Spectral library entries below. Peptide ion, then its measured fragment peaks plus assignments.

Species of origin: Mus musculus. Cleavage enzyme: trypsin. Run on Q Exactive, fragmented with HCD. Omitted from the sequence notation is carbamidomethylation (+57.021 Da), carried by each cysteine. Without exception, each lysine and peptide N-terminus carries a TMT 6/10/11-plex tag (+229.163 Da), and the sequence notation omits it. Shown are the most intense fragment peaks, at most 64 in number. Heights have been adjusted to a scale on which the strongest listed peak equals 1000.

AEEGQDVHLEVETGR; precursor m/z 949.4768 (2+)
104.378=36
110.072=364 = Imm-H
118.995=34
142.920=35
158.093=71 = y_1-NH3
159.077=40 = int TG
175.119=269 = y_1
176.160=65
188.160=81
217.016=43
223.156=52 = int HL-CO
230.171=814 = tag ion
237.135=73 = int VH
251.150=89 = int HL
273.213=234 = a_1
293.900=37
301.208=441 = b_1
333.188=568 = y_3
340.798=36
342.202=39 = int LEV
347.471=39
359.029=38
360.217=40
362.184=50 = int HLE-H2O
380.194=40 = int HLE
402.255=265 = a_2
430.252=438 = b_2
462.234=57 = y_4
479.261=89 = int VHLE
531.299=144 = a_3
534.273=76
548.269=290 = b_8^2
557.547=37
559.293=349 = b_3
561.301=412 = y_5
563.313=65
601.261=131
604.810=152 = b_9^2
669.330=183 = b_10^2
669.827=184 = b_10^2 iso1
690.344=137 = y_6
744.375=173 = b_5
803.425=83 = y_7
859.401=1000 = b_6
940.483=331 = y_8
940.966=76 = precursor-NH3^2
958.465=334 = b_7
1039.559=492 = y_9
1043.519=47
1095.528=83 = b_8
1099.135=41
1337.657=46 = b_10
1339.656=58 = y_12
1340.658=68 = y_12 iso1
1723.802=56
1741.825=163
1743.810=55
1899.620=50
Estimated probability: 99%

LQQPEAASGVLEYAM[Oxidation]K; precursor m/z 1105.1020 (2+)
100.104=17
119.290=16
136.076=97 = Imm-Y
175.119=20
175.157=17
176.161=18
186.153=67
188.160=83
227.103=26 = int PE
230.158=22
230.170=1000 = tag ion
239.113=17
273.213=26
278.114=17
298.140=23 = int PEA
301.244=23
313.245=23
315.260=187 = a_1
343.255=371 = b_1
360.281=31
376.276=212 = y_1
386.201=17
443.319=78 = a_2
459.314=172 = y_2-CH4SO
471.314=389 = b_2
488.341=160
530.351=99 = y_3-CH4SO
539.341=20
571.379=196 = a_3
581.361=17 = b_3-H2O
581.991=17
599.372=350 = b_3
693.413=97 = y_4-CH4SO
740.382=25 = y_4-NH3
757.409=24 = y_4
778.929=19
797.474=22 = a_5
822.460=23 = y_5-CH4SO
825.465=70 = b_5
828.472=21
886.450=20 = y_5
896.505=77 = b_6
935.537=23 = y_6-CH4SO
936.544=53
945.638=17
967.539=52 = b_7
1065.091=16
1073.099=179 = precursor-CH4SO^2
1091.626=20 = y_8-CH4SO
1092.631=22 = y_8-CH4SO iso1
1111.585=22 = b_9
1112.607=18
1160.802=18
1197.629=18
1198.631=19
1210.662=19 = b_10
1211.661=21 = b_10 iso1
1249.693=23 = y_10-CH4SO
1320.739=20 = y_11-CH4SO
1323.752=18 = b_11
1424.726=23
1546.827=62 = y_13-CH4SO
1988.469=18
2089.988=18
Estimated probability: 99%

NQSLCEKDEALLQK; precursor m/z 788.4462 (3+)
110.072=51
120.081=55
120.275=35
136.076=45
173.150=76
175.119=73
176.160=39
176.287=33
185.875=36
188.160=54
189.061=36
189.730=35
219.609=38
230.160=64
230.170=1000 = tag ion
248.181=52
263.193=51
301.018=36
303.223=65
322.085=43
344.213=164 = b_1
376.275=258 = y_1
444.276=43 = a_2
472.272=90 = b_2
486.323=50 = y_2-H2O
487.308=52 = y_2-NH3
504.335=271 = y_2
559.303=63 = b_3
617.419=162 = y_3
644.391=47
702.442=46
717.380=180 = b_8^2
767.445=60
781.895=127 = b_9^2
782.400=158 = b_9^2 iso1
783.099=46
783.774=71
801.536=51 = y_5
817.412=152 = b_10^2
846.968=49
873.957=76 = b_11^2
930.583=90 = y_6
985.555=55
994.524=50 = b_13^2
1011.722=52
1095.086=74
1103.598=61
1278.591=53
1588.993=47
2345.877=55
Estimated probability: 99%

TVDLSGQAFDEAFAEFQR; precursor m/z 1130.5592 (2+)
116.071=30
120.081=250 = Imm-F
158.092=46 = y_1-NH3
173.150=62
175.119=198 = y_1
175.156=42
176.160=88
186.153=33
188.160=68
191.118=35 = int AF-CO
201.087=49 = int EA
219.113=42 = int AF
230.170=484 = tag ion
245.077=33 = int DE
259.108=31
259.197=29
263.103=31 = int FD
268.141=30
269.124=30
276.134=49 = int FQ
286.151=50 = y_2-NH3
287.192=128
303.178=31 = y_2
303.223=182 = a_1
313.208=43
316.114=28 = int DEA
331.218=378 = b_1
348.155=30 = int EAF
376.276=47
402.291=93 = a_2
412.277=39 = b_2-H2O
416.193=34
430.286=183 = b_2
433.220=52 = y_3-NH3
447.313=64
450.246=179 = y_3
473.329=37
501.279=52
527.303=31 = b_3-H2O
544.311=33
545.313=1000 = b_3
579.290=34 = y_4
650.326=52 = y_5
658.397=159 = b_4
717.433=32 = a_5
745.428=103 = b_5
797.392=32 = y_6
802.451=42 = b_6
819.477=50
868.430=92 = y_7
902.509=29 = a_7
930.508=127 = b_7
979.463=29 = y_8-H2O
997.474=203 = y_8
1001.547=76 = b_8
1113.498=28
1263.645=53 = b_10
1330.607=36 = y_11
1515.689=28 = y_13
1516.688=39 = y_13 iso1
1602.706=31 = y_14
1603.723=41 = y_14 iso1
1715.808=36 = y_15
1716.807=61 = y_15 iso1
Estimated probability: 99%